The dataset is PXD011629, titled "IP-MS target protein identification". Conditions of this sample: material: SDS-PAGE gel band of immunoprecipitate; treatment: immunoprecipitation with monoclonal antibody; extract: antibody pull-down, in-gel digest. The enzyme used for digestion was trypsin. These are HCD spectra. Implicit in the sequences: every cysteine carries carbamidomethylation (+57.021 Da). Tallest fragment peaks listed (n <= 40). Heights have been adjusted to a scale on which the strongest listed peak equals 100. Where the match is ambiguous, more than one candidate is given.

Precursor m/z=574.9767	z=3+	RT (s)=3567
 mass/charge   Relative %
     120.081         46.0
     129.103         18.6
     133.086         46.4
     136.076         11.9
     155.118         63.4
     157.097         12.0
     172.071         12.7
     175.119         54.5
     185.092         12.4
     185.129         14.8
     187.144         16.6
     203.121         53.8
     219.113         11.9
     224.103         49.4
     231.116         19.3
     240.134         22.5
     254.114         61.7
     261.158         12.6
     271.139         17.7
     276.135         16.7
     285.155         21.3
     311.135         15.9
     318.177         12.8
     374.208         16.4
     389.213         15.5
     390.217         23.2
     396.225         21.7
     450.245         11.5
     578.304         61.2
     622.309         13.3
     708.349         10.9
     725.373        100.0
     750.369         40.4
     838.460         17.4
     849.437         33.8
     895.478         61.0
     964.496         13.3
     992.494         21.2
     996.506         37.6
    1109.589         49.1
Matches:
1. VMVNGILFVQYFHR (prob. 0.99)
Modifications: none | Theoretical neutral mass: 1721.9076 Da | Matched intensity: 34% | Source protein: Galectin-9 (LGALS9, O00182) | Taxon: Homo sapiens | Measured neutral mass: 1721.908 Da
Labelled peaks: 120.081: imm F, 136.076: imm Y, 175.119: y1, 203.121: a2, 231.116: b2, 271.139: int VNG, 285.155: int NGI, 622.309: y4, 750.369: y5, 849.437: y6, 996.506: y7, 1109.589: y8